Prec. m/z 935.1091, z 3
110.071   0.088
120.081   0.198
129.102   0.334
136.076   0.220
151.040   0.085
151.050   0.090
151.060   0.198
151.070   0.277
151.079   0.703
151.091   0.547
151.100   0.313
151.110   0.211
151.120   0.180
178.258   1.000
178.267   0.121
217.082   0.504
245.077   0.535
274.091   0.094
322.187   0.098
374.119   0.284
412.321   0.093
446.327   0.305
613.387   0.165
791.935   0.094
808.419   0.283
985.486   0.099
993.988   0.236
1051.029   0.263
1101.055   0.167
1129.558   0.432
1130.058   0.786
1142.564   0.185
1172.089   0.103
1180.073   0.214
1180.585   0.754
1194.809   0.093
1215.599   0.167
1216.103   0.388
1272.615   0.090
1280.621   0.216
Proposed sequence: DEEATGTIQEDYLRELLTTMGDRF, fairly confident
Modified residues: none | Theoretical neutral mass: 2802.3018 Da | Error: +1.3 ppm | Share of listed intensity explained: 38% | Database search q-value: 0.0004 | Order not shown by the fragments: D1-E2, T7-I8, Q9-D22, R23-F24
Fragment annotation: imm(F) (120.081), imm(Y) (136.076), a2 (217.082), b2 (245.077), y2 (322.187), b3 (374.119), y16++ (993.988), y18++ (1101.055), y19++ (1129.558), y19++ isotope (1130.058), y20++ (1180.073), y21++ (1215.599), y21++ isotope (1216.103)

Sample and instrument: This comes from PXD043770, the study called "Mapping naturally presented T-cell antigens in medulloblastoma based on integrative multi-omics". Origin (species): Homo sapiens. Experimental condition: material: brain tumor tissue; clinical group: medulloblastoma; extract: HLA class II immunoprecipitation (Tü39 and L243). Enzyme field: none; sample not digested. Tandem mass spectra were obtained on Orbitrap Fusion Lumos by means of HCD fragmentation.